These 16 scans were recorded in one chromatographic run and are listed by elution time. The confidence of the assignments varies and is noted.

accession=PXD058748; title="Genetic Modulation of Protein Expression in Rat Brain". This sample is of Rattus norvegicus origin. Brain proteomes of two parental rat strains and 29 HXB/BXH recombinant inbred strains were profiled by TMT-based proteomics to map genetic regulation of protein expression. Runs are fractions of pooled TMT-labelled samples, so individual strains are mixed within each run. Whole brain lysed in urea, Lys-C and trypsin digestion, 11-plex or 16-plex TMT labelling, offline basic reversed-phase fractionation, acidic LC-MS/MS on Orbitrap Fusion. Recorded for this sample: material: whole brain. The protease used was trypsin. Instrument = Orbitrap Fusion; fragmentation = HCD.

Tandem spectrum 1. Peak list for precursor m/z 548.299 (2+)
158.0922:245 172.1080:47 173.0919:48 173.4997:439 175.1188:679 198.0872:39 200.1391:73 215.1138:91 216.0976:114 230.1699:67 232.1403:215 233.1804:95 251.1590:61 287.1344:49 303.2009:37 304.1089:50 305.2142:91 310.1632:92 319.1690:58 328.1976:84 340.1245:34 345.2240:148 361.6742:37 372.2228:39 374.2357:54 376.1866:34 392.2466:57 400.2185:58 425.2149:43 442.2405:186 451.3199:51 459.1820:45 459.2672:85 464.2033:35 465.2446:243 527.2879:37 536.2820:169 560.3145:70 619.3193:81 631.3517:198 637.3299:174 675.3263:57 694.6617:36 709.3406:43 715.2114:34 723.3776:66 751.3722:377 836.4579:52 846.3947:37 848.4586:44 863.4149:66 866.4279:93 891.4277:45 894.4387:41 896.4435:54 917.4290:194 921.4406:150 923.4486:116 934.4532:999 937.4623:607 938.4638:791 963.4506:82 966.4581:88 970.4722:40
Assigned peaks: y1 +R = 175.1188, y2 +G = 232.1403, y3 +I = 345.2240, y4 +N = 459.2672, y5 +T = 560.3145, y6 +A = 631.3517, b1 +[+304.2071]-C[+57.0215] = 465.2446, b2 +A = 536.2820, b3 +T = 637.3299, b4 +N = 751.3722, y1-NH3 = 158.0922, y2-NH3 = 215.1138, y3-NH3 = 328.1976, y4-NH3 = 442.2405, b3-H2O = 619.3193, a4 = 723.3776, int. ATN = 287.1344, int. ATNI = 400.2185, cleaved tag = 305.2142
What it could be:
- [+304.2071]-C[+57.0215]ATNIGR, 99%
Monoisotopic mass: 1094.5827 Da

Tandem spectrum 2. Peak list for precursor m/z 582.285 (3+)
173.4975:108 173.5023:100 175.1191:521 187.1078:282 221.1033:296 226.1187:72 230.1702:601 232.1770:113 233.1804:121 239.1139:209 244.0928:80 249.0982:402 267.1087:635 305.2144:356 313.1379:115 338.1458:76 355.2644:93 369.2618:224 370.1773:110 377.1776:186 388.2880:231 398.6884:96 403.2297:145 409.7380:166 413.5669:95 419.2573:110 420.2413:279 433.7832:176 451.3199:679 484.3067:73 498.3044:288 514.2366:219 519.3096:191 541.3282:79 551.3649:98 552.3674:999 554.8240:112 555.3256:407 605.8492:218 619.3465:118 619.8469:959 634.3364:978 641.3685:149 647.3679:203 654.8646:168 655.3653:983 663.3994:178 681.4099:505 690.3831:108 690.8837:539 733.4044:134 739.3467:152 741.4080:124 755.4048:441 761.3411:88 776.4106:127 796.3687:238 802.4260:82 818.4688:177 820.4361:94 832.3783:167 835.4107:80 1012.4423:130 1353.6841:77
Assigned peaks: y1 +R = 175.1191, y3 +SD = 377.1776, y4 +H = 514.2366, y6 +PQ = 739.3467, y6 2+ = 370.1773, y7 +G = 796.3687, y7 2+ = 398.6884, y9 +SE = 1012.4423, b1 +[+304.2071]-D = 420.2413, b2 +V = 519.3096, b3 +D = 634.3364, b4 +V = 733.4044, b5 +S = 820.4361, y5-NH3 2+ = 313.1379, b5-H2O = 802.4260, cleaved tag = 305.2144
What it could be:
- [+304.2071]-DVDVSEGPQHSDR, 99%
Monoisotopic mass: 1743.8348 Da

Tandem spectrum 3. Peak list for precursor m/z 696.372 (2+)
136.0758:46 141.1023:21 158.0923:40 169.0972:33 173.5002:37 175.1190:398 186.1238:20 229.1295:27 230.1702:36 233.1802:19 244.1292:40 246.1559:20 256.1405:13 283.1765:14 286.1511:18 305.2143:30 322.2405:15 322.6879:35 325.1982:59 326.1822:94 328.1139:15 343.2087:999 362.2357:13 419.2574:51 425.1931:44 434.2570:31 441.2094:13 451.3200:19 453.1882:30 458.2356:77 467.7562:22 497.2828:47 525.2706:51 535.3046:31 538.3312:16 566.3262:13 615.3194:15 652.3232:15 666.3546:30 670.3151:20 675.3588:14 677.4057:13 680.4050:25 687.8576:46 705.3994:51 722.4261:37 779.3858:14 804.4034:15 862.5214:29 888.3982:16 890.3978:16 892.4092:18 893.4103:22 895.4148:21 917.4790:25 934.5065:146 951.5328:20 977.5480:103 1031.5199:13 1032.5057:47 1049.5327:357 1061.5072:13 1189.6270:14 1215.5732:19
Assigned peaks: y1 +R = 175.1190, y2 +A = 246.1559, y3 +P = 343.2087, y4 +D = 458.2356, y6 +PD = 670.3151, b1 +[+304.2071]-N = 419.2574, b2 +F = 566.3262, b3 +R = 722.4261, b5 +PD = 934.5065, b5 2+ = 467.7562, b6 +D = 1049.5327, b6 2+ = 525.2706, y1-NH3 = 158.0923, y2-NH3 = 229.1295, y3-H2O = 325.1982, y3-NH3 = 326.1822, y4-NH3 = 441.2094, b3-NH3 = 705.3994, b5-NH3 = 917.4790, b6-H2O = 1031.5199, b6-NH3 = 1032.5057, a2 = 538.3312, parent-NH3 2+ = 687.8576, int. PA-CO = 141.1023, int. PA = 169.0972, int. PDD = 328.1139, cleaved tag = 305.2143
What it could be:
- [+304.2071]-NFRPDDPAR, 99%
Monoisotopic mass: 1390.7278 Da

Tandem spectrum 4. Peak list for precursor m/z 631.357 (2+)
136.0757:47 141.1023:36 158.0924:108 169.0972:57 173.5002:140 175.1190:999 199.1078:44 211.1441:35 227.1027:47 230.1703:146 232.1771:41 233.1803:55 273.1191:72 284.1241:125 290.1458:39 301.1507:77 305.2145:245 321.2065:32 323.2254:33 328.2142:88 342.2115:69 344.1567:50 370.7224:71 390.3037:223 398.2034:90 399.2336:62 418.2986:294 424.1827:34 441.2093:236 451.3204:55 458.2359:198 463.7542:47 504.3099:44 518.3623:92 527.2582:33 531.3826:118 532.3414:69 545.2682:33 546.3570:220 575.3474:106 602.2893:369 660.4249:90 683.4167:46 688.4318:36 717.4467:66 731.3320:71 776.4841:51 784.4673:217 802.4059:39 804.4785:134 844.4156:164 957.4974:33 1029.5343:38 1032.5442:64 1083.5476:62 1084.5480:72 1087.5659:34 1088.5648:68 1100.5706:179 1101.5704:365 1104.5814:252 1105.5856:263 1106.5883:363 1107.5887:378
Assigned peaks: y1 +R = 175.1190, y2 +D = 290.1458, y4 +PA = 458.2359, y5 +S = 545.2682, y6 +G = 602.2893, y7 +E = 731.3320, y8 +I = 844.4156, b1 +[+304.2071]-I = 418.2986, b2 +I = 531.3826, b3 +E = 660.4249, b4 +G = 717.4467, b5 +S = 804.4785, y1-NH3 = 158.0924, y2-NH3 = 273.1191, y3-NH3 = 344.1567, y4-NH3 = 441.2093, y5-H2O = 527.2582, a1 = 390.3037, a5 = 776.4841, int. PA-CO = 141.1023, int. PA = 169.0972, int. PAD = 284.1241, cleaved tag = 305.2145
What it could be:
- [+304.2071]-IIEGSPADR, 99%
Monoisotopic mass: 1260.6999 Da

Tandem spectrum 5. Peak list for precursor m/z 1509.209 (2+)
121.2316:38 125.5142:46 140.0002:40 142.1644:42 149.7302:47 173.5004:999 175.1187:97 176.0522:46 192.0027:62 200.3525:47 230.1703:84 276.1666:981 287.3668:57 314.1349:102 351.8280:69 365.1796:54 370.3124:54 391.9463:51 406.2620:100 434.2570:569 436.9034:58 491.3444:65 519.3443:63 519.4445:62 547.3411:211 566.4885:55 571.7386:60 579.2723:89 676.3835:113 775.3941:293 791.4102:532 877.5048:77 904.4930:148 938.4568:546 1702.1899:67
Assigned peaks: y1 +R = 175.1187, y2 +T = 276.1666, y5 +STD = 579.2723, y7 +PV = 775.3941, y8 +Y = 938.4568, b1 +[+304.2071]-E = 434.2570, b2 +I = 547.3411, b3 +E = 676.3835, b4 +D = 791.4102, b5 +L = 904.4930, a1 = 406.2620, a2 = 519.3443, int. SPE = 314.1349
What it could be:
- [+304.2071]-EIEDLSQSQSPESETDYPVSTDTR, 90%
Monoisotopic mass: 3016.3958 Da

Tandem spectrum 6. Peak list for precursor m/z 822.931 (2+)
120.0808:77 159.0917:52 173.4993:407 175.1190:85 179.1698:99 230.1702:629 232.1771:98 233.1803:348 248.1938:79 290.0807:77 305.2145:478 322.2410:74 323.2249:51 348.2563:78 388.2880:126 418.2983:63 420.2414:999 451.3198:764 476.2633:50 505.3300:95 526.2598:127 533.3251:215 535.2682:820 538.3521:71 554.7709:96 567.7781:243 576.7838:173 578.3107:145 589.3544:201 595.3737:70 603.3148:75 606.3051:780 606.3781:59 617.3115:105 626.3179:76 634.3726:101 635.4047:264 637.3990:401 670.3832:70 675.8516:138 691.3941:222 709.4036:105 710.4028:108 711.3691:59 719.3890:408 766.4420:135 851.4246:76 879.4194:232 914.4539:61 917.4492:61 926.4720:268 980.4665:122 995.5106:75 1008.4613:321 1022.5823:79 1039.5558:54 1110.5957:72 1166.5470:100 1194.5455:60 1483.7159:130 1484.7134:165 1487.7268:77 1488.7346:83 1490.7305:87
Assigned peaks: y1 +K[+304.2071] = 451.3198, y2 +W = 637.3990, y3 +E = 766.4420, y4 +C[+57.0215] = 926.4720, y5 +I = 1039.5558, y6 +A = 1110.5957, b1 +[+304.2071]-D = 420.2414, b2 +D = 535.2682, b3 +A = 606.3051, b4 +I = 719.3890, b5 +C[+57.0215] = 879.4194, b6 +E = 1008.4613, b7 +W = 1194.5455, a3 = 578.3107, a4 = 691.3941, a5 = 851.4246, a6 = 980.4665, a7 = 1166.5470, int. C[+57.0215]E = 290.0807, W immonium = 159.0917, cleaved tag = 305.2145
What it could be:
- [+304.2071]-DDAIC[+57.0215]EWK[+304.2071], 99%
Monoisotopic mass: 1643.8474 Da

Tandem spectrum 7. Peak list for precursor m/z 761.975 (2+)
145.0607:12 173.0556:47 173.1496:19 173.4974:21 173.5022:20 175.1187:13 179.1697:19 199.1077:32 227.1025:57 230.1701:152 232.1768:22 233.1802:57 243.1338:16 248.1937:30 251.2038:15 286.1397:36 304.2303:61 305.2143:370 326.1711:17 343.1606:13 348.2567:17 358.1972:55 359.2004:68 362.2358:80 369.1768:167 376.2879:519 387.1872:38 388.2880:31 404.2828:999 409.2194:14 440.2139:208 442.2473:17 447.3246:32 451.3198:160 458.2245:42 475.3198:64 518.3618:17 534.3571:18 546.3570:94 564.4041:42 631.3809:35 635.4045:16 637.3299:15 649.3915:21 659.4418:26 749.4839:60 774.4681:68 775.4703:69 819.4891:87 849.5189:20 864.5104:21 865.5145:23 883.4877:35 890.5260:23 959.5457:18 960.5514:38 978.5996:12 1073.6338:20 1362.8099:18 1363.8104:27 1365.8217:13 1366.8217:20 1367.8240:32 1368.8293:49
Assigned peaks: y1 +K[+304.2071] = 451.3198, y2 +L = 564.4041, y4 +GQ = 749.4839, y5 +D = 864.5104, b1 +[+304.2071]-G = 362.2358, b2 +L = 475.3198, b3 +A = 546.3570, b4 +L = 659.4418, b5 +D = 774.4681, b7 +GQ = 959.5457, a2 = 447.3246, a3 = 518.3618, cleaved tag = 305.2143, y5 isotope = 865.5145
What it could be:
- [+304.2071]-GLALDGQLK[+304.2071], 99%
Monoisotopic mass: 1521.9376 Da

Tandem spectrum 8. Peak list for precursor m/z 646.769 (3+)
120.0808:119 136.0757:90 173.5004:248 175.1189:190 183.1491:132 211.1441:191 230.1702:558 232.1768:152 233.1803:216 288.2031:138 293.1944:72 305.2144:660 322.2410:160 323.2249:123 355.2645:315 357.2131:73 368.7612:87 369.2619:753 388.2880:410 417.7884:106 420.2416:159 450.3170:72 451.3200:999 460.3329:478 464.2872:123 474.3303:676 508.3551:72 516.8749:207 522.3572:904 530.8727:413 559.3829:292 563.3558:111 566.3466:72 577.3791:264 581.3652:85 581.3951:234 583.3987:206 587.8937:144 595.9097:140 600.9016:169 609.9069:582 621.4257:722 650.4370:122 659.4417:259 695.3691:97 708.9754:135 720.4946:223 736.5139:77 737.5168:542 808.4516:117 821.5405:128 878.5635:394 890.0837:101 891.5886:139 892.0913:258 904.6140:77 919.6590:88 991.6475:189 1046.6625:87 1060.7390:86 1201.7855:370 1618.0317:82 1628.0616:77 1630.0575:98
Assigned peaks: y1 +K[+304.2071] = 451.3200, y2 +A = 522.3572, y3 +V = 621.4257, y4 +V = 720.4946, y5 +T = 821.5405, y6 +G = 878.5635, y7 +I = 991.6475, y9 +PL = 1201.7855, b1 +[+304.2071]-K[+304.2071] = 737.5168, b1 2+ = 369.2619, b2 2+ +P = 417.7884, b3 2+ +L = 474.3303, b4 +I = 1060.7390, b4 2+ = 530.8727, b5 2+ +G = 559.3829, b6 2+ +T = 609.9069, b7 2+ +V = 659.4417, b8 2+ +V = 708.9754, b6-H2O 2+ = 600.9016, b7-H2O 2+ = 650.4370, a3 = 919.6590, int. PL-CO = 183.1491, int. PL = 211.1441, int. GTVV = 357.2131, int. PLIGTV = 581.3652, cleaved tag = 305.2144
What it could be:
- [+304.2071]-K[+304.2071]PLIGTVVAK[+304.2071], 99%
Monoisotopic mass: 1937.2859 Da

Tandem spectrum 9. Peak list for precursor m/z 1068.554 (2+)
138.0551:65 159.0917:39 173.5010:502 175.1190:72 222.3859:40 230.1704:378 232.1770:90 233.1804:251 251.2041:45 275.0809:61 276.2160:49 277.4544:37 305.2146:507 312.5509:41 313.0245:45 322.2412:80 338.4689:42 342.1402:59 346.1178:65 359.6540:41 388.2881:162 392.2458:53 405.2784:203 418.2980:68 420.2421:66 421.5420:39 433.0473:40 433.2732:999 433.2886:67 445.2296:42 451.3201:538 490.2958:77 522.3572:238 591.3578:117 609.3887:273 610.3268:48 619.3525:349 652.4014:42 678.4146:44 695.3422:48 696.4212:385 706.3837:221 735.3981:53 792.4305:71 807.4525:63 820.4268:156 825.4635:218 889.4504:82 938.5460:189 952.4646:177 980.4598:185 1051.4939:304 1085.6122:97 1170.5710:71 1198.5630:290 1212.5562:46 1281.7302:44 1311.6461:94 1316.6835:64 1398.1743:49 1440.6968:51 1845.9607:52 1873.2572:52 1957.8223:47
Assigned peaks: y1 +K[+304.2071] = 451.3201, y2 +A = 522.3572, y3 +S = 609.3887, y4 +S = 696.4212, y5 +E = 825.4635, y6 +L = 938.5460, y7 +F = 1085.6122, y9 +C[+57.0215]A = 1316.6835, b1 +[+304.2071]-Q = 433.2732, b2 +W = 619.3525, b3 +S = 706.3837, b4 +N = 820.4268, b5 +C[+57.0215] = 980.4598, b6 +A = 1051.4939, b7 +F = 1198.5630, b8 +L = 1311.6461, b9 +E = 1440.6968, y4-H2O = 678.4146, y5-H2O = 807.4525, a1 = 405.2784, a2 = 591.3578, a4 = 792.4305, a5 = 952.4646, a7 = 1170.5710, int. NC[+57.0215] = 275.0809, int. NC[+57.0215]A = 346.1178, W immonium = 159.0917, cleaved tag = 305.2146
What it could be:
- [+304.2071]-QWSNC[+57.0215]AFLESSAK[+304.2071], 99%
Monoisotopic mass: 2135.0967 Da

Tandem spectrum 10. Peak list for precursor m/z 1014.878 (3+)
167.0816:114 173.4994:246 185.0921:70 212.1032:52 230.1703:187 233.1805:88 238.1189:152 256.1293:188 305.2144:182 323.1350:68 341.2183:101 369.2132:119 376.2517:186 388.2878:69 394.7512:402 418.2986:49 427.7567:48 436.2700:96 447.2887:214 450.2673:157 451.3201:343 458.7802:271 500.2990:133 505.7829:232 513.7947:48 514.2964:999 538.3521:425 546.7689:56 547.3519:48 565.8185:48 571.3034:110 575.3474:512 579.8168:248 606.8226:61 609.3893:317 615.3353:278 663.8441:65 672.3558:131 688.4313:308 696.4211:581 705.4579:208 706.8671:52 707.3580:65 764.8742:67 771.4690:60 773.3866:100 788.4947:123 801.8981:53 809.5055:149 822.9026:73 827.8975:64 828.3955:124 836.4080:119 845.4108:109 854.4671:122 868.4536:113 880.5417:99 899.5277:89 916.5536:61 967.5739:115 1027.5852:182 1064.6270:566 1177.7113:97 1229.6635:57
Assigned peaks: y1 +K[+304.2071] = 451.3201, y2 +S = 538.3521, y3 +A = 609.3893, y4 +S = 696.4211, y5 +L = 809.5055, y6 +A = 880.5417, y7 +S = 967.5739, y8 +P = 1064.6270, y9 +L = 1177.7113, b1 +[+304.2071]-A = 376.2517, b2 +A = 447.2887, b3 +Q = 575.3474, b4 +L = 688.4313, b9-CH4SO = 1229.6635, a3 = 547.3519, int. PSA-H2O = 238.1189, int. PSA = 256.1293, int. LPSA = 369.2132, cleaved tag = 305.2144
What it could be:
- [+304.2071]-AAQLMQQM[+15.9949]ANSNGSILPSALSASK[+304.2071], 50%
- [+304.2071]-AAQLM[+15.9949]QQMANSNGSILPSALSASK[+304.2071], 50%
The peaks do not settle the modification site.

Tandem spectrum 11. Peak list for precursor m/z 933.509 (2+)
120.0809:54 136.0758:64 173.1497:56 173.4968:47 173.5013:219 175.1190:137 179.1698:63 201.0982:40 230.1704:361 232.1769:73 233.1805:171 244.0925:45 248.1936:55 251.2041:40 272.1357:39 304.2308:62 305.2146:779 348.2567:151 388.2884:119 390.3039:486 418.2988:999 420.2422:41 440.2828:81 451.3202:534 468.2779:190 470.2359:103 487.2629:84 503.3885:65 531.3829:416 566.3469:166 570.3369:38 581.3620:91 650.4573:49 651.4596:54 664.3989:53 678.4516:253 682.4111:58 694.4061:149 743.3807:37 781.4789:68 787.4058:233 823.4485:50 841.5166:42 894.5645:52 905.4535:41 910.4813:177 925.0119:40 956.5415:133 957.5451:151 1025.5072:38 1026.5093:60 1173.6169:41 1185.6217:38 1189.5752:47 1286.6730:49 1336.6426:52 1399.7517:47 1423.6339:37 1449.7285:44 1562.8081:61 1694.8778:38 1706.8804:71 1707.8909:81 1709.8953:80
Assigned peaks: y1 +K[+304.2071] = 451.3202, y2 +D = 566.3469, y3 +Q = 694.4061, y4 +E = 823.4485, y5 +S = 910.4813, y6 +D = 1025.5072, b1 +[+304.2071]-I = 418.2988, b2 +L = 531.3829, b3 +F = 678.4516, b4 +Y = 841.5166, b5 +D = 956.5415, a1 = 390.3039, a2 = 503.3885, a3 = 650.4573, int. QD = 244.0925, F immonium = 120.0809, Y immonium = 136.0758, cleaved tag = 305.2146, b5 isotope = 957.5451
What it could be:
- [+304.2071]-ILFYDSEQDK[+304.2071], 99%
Monoisotopic mass: 1865.0068 Da

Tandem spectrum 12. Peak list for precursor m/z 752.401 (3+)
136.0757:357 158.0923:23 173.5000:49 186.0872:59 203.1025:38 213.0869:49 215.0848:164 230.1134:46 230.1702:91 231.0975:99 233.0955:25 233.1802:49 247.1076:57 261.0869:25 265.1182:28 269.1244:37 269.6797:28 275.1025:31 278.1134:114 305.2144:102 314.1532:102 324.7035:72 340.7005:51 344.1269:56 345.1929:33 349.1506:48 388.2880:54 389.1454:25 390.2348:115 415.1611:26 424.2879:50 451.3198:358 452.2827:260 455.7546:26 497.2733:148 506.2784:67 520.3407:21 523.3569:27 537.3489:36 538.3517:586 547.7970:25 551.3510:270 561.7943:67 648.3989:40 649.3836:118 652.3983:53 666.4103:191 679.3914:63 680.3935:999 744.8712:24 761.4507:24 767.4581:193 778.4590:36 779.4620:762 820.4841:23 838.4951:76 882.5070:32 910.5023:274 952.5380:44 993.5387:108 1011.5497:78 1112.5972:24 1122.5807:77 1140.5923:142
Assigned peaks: y1 +K[+304.2071] = 451.3198, y2 +S = 538.3517, y2 2+ = 269.6797, y3 +Q = 666.4103, y4 +T = 767.4581, y5 +A = 838.4951, y6 +N = 952.5380, b1 +[+304.2071]-F = 452.2827, b2 +V = 551.3510, b3 +E = 680.3935, b4 +V = 779.4620, b5 +M = 910.5023, b6 +T = 1011.5497, b7 +E = 1140.5923, y2-H2O = 520.3407, y3-H2O = 648.3989, y3-NH3 = 649.3836, y3-H2O 2+ = 324.7035, y5-H2O = 820.4841, b4-H2O = 761.4507, b6-H2O = 993.5387, b7-H2O = 1122.5807, a1 = 424.2879, a2 = 523.3569, a3 = 652.3983, a5 = 882.5070, a7 = 1112.5972, int. NA-CO = 158.0923, int. NA = 186.0872, int. TE-CO = 203.1025, int. TE-H2O = 213.0869, int. MT-H2O = 215.0848, int. TQ = 230.1134, int. TE = 231.0975, int. MT = 233.0955, int. YN = 278.1134, int. YNA = 349.1506, Y immonium = 136.0757, cleaved tag = 305.2144
What it could be:
- [+304.2071]-FVEVMTEYNATQSK[+304.2071], 99%
Monoisotopic mass: 2254.1801 Da

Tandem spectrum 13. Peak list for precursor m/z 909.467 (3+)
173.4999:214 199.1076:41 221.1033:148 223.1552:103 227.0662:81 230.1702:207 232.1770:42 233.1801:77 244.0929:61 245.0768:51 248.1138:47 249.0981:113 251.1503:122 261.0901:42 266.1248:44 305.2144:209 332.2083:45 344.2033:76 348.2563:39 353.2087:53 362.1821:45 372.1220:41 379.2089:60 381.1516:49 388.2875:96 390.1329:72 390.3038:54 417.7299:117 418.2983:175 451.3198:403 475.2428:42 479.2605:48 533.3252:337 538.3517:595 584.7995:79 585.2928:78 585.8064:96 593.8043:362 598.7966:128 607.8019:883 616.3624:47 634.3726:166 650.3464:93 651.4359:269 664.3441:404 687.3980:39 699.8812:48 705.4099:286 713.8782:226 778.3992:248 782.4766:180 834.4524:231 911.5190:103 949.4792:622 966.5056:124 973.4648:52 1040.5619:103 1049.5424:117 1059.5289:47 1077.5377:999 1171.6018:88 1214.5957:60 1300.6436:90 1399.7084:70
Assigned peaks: y1 +K[+304.2071] = 451.3198, y2 +S = 538.3517, y3 +L = 651.4359, y4 +M = 782.4766, y5 +E = 911.5190, y6 +E = 1040.5619, y7 +M = 1171.6018, y8 +E = 1300.6436, y9 +V = 1399.7084, b1 +[+304.2071]-L = 418.2983, b2 +D = 533.3252, b3 +T = 634.3726, b4 +A = 705.4099, b5 +E = 834.4524, b6 +D = 949.4792, b7 +Q = 1077.5377, b8 +H = 1214.5957, b8 2+ = 607.8019, b9 2+ +L = 664.3441, b10 2+ +V = 713.8782, b11 2+ +E = 778.3992, b3-H2O = 616.3624, b4-H2O = 687.3980, b7-H2O = 1059.5289, b8-H2O 2+ = 598.7966, a1 = 390.3038, a7 = 1049.5424, int. HL-CO = 223.1552, int. ED-H2O = 227.0662, int. DQ = 244.0929, int. ED = 245.0768, int. HL = 251.1503, int. EM = 261.0901, int. QH = 266.1248, int. EME-H2O = 372.1220, int. QHL = 379.2089, int. DQH = 381.1516, int. EME = 390.1329, int. HLVE = 479.2605, cleaved tag = 305.2144
What it could be:
- [+304.2071]-LDTAEDQHLVEMEEMLSK[+304.2071], 99%
Monoisotopic mass: 2725.3800 Da

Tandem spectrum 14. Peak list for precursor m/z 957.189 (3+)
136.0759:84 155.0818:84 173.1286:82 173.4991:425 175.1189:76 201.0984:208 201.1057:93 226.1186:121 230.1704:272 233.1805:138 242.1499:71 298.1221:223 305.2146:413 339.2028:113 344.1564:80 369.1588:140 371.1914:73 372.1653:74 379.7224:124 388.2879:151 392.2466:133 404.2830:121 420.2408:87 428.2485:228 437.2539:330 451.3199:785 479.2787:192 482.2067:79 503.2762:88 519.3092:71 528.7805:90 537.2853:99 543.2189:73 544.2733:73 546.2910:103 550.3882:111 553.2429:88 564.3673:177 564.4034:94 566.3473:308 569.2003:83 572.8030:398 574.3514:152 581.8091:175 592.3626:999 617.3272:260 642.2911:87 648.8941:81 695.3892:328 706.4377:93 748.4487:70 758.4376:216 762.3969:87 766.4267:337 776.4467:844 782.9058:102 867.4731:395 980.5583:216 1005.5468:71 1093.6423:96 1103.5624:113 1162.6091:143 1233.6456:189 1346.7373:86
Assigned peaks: y1 +K[+304.2071] = 451.3199, y2 +D = 566.3473, y3 +E = 695.3892, y4 +A = 766.4267, y5 +T = 867.4731, y6 +L = 980.5583, y7 +L = 1093.6423, b1 +[+304.2071]-S = 392.2466, b2 +S = 479.2787, b3 +L = 592.3626, b5 +PS = 776.4467, b9 = 1162.6091, b10 +A = 1233.6456, b11 +L = 1346.7373, b3-H2O = 574.3514, b5-H2O = 758.4376, a3 = 564.3673, a5 = 748.4487, int. QL = 242.1499, int. SQQ = 344.1564, cleaved tag = 305.2146
What it could be:
- [+304.2071]-SSLPSPMSAALSSQQLLTAEDK[+304.2071], 99%
Monoisotopic mass: 2868.5400 Da

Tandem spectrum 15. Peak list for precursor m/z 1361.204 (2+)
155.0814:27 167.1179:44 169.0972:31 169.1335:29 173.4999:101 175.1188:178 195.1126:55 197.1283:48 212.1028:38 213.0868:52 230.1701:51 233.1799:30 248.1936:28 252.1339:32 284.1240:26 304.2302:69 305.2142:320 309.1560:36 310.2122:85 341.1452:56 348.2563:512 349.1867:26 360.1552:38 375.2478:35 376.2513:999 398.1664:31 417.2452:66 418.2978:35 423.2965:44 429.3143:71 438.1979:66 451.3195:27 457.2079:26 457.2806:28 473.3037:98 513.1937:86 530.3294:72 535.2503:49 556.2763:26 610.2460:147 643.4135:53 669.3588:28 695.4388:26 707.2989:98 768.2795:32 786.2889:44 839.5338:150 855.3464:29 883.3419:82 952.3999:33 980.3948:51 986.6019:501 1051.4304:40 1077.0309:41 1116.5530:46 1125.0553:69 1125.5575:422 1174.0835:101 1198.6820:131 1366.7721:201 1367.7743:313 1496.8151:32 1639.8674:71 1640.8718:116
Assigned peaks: y1 +R = 175.1188, y3 +LE = 417.2452, y4 +L = 530.3294, y5 +L = 643.4135, y7 +PV = 839.5338, y8 +F = 986.6019, y10 +PD = 1198.6820, y12 +PA = 1366.7721, y15 +GSE = 1639.8674, y22 2+ = 1125.0553, b1 +[+304.2071]-A = 376.2513, b2 +P = 473.3037, y22-NH3 2+ = 1116.5530, a1 = 348.2563, int. PG = 155.0814, int. PP-CO = 167.1179, int. PA = 169.0972, int. PV-CO = 169.1335, int. PP = 195.1126, int. PV = 197.1283, int. PGG = 212.1028, int. PD = 213.0868, int. PPG = 252.1339, int. APD = 284.1240, int. PPGG = 309.1560, int. PVL = 310.2122, int. PGGE = 341.1452, int. PPPG = 349.1867, int. PDF = 360.1552, int. PGGEG = 398.1664, int. PVLL = 423.2965, int. PPGGE = 438.1979, int. PDFP = 457.2079, int. FPVL = 457.2806, int. PGGEGD = 513.1937, int. PPPGGE = 535.2503, int. PDFPV = 556.2763, int. PDFPVL = 669.3588, cleaved tag = 305.2142, y12 isotope = 1367.7743, y15 isotope = 1640.8718
What it could be:
- [+304.2071]-APPPGGEGDGSEPAPDFPVLLLER, 90%
Monoisotopic mass: 2720.3982 Da

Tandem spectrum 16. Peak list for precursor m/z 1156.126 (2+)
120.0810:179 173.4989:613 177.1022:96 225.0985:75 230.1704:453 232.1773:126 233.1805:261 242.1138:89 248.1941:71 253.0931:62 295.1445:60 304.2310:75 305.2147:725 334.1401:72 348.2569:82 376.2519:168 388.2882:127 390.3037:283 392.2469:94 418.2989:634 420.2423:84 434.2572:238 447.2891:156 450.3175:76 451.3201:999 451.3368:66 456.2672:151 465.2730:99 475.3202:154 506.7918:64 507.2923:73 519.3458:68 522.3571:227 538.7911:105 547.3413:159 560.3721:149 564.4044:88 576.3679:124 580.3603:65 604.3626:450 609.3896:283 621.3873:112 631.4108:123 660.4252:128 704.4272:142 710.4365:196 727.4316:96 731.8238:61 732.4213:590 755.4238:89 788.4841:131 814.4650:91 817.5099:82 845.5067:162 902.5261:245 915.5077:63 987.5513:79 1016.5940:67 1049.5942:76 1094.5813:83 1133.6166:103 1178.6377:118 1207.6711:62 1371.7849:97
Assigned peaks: y1 +K[+304.2071] = 451.3201, y2 +A = 522.3571, y3 +S = 609.3896, y4 +T = 710.4365, y7 +FFE = 1133.6166, b1 +[+304.2071]-L = 418.2989, b2 +G = 475.3202, b3 +E = 604.3626, b4 +Q = 732.4213, b5 +L = 845.5067, b6 +G = 902.5261, b7 +F = 1049.5942, b8 +E = 1178.6377, a1 = 390.3037, a3 = 576.3679, a4 = 704.4272, a5 = 817.5099, int. FF = 295.1445, int. GFE = 334.1401, F immonium = 120.0810, cleaved tag = 305.2147
What it could be:
- [+304.2071]-LGEQLGFEFFETSAK[+304.2071], 99%
Monoisotopic mass: 2310.2393 Da